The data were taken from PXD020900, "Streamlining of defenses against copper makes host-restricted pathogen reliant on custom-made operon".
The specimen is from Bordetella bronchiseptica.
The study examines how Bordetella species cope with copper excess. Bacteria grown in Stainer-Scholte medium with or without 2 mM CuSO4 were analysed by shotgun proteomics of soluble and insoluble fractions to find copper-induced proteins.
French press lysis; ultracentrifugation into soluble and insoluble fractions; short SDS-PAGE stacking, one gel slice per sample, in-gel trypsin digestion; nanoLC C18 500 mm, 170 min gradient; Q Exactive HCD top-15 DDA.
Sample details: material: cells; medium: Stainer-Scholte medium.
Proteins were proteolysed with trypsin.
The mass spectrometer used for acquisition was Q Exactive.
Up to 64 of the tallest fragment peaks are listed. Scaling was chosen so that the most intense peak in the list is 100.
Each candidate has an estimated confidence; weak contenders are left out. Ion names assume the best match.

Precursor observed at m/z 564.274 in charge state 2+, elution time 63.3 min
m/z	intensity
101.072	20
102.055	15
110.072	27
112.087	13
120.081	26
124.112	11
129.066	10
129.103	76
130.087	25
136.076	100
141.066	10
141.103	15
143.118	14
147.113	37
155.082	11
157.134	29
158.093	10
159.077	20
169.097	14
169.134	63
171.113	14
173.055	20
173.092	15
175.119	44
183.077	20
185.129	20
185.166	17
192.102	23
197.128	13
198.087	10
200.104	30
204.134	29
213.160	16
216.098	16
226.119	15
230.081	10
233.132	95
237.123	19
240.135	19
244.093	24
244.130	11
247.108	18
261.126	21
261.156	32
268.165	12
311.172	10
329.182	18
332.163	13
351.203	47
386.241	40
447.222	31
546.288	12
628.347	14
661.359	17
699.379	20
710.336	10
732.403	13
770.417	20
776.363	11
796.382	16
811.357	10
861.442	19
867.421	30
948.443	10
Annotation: {"y1 +K": 147.113, "y2 +N": 261.156, "y4 +GE": 447.222, "y5 +V": 546.288, "y7 +SY": 796.382, "y8 +A": 867.421, "b2 +M(+15.99)I": 261.126, "b3 +A": 332.163, "y1-H2O": 129.103, "y1-NH3": 130.087, "y2-NH3": 244.130, "b2-CH4SO": 197.128, "b3-CH4SO": 268.165, "a2": 233.132, "imm E": 102.055, "imm Y": 136.076}
Candidates, best first:
1) M(+15.99)IASYVGENK, probability 99%
Modifications: oxidation on M1; Chemical formula: C48H78N12O17S; Calculated monoisotopic mass: 1126.5329 Da; Explained intensity: 37%; Bonds covered: 6 of 9; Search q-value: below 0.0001; Order not fixed by the main ion series: M1-I2, S4-Y5, G7-E8